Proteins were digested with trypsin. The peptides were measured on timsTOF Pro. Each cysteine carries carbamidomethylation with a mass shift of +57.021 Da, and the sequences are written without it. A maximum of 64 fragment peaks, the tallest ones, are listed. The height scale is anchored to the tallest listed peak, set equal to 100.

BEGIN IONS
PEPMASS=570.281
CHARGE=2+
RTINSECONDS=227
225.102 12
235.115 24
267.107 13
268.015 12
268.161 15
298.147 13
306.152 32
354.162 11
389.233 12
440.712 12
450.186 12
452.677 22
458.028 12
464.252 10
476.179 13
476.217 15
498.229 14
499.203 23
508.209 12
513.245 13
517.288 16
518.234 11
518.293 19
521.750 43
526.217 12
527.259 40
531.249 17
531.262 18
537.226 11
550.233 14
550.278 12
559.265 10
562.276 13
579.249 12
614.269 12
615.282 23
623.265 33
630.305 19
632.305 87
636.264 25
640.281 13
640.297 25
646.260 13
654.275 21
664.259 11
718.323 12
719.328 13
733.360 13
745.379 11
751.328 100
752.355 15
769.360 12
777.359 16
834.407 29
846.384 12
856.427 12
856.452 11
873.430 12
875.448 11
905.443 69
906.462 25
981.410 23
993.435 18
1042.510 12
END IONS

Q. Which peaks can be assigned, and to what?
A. [(389.233, "y3 +IEK"), (517.288, "y4 +Q"), (733.360, "y6 +SE"), (834.407, "y7 +T"), (905.443, "y8 +A"), (1042.510, "y9 +H"), (521.750, "y9++"), (235.115, "b2 +PH"), (306.152, "b3 +A"), (623.265, "b6 +TSE"), (751.328, "b7 +Q"), (513.245, "y9-NH3++"), (476.217, "b5-H2O")]

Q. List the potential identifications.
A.
  PHATSEQIEK, 99%

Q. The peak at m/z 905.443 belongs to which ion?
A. m/z 905.443 corresponds to y8, i.e. the last 8 residues (ATSEQIEK), charge 1+.

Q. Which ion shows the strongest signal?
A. m/z 751.328 is identified as b7, representing the first 7 residues (PHATSEQ), charge 1+.

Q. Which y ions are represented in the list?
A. y3, y4, y6, y7, y8 and y9.